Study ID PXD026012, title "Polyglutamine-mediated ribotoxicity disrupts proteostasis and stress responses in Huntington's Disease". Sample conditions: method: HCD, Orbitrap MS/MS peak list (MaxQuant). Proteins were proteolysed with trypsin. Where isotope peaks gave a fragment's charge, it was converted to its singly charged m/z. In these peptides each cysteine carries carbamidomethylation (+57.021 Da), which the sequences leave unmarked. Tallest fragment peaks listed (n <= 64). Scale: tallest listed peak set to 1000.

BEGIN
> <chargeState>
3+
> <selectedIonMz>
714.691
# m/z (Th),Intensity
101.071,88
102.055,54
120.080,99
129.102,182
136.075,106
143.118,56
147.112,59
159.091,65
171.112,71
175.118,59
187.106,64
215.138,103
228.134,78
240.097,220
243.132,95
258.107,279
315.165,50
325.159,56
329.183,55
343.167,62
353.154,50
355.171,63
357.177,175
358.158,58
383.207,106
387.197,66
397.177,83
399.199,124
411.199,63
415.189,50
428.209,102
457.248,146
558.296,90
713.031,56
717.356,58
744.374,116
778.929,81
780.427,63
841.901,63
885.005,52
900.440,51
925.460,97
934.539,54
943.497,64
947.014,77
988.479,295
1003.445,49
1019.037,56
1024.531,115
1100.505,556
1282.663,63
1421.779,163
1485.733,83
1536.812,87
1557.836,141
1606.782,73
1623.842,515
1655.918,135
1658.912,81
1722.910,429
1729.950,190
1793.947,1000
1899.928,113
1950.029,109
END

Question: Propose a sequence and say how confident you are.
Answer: LEDWLGKTVPGSDWTPNAR
Match probability: 99%

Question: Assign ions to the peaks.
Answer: 102.055 Imm-E, 159.091 Imm-W, 175.118 y1, 215.138 a2, 243.132 b2, 343.167 y3-NH3, 358.158 b3, 457.248 y4, 558.296 y5, 744.374 y6, 1003.445 y9, 1024.531 b9-H2O, 1100.505 y10, 1485.733 y14, 1899.928 y17

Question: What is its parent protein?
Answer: Methionine--tRNA ligase, cytoplasmic (Mars1, Q68FL6, Mus musculus), residues 463 to 481.

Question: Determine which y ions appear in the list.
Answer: y1, y4, y5, y6, y9, y10, y14 and y17.